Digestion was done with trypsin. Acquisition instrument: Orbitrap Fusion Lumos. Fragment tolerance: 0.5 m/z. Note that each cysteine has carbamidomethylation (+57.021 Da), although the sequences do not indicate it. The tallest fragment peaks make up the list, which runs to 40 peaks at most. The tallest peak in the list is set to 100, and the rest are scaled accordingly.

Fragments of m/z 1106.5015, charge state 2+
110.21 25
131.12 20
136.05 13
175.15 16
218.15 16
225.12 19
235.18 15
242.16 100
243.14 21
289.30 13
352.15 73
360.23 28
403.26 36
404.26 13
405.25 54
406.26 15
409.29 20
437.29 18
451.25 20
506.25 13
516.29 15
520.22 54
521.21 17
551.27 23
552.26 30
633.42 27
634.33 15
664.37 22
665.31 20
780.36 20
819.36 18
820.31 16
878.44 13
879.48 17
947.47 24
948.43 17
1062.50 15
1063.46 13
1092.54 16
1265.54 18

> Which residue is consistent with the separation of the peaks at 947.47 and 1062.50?
The step is 115.03; aspartate (D) has residue mass 115.03 and matches it.

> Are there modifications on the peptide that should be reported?
The answer is no.

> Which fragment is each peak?
  175.15 y1 +R
  360.23 y3 +GQ
  520.22 y4 +C
  633.42 y5 +I
  819.36 y6 +W
  947.47 y7 +Q
  1062.50 y8 +D
  242.16 b2 +LQ
  405.25 b3 +Y
  948.43 b8
  1265.54 b11 +SDD
  225.12 b2-NH3
  136.05 imm(Y)
  406.26 b3 iso1
  521.21 y4 iso1
  634.33 y5 iso1

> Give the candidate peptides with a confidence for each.
#1 LQYVDESLSDDQWICGQR 99%

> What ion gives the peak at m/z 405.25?
m/z 405.25 is assigned as b3, that is, the first 3 residues (LQY), charge 1+.

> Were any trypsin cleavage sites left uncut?
None present.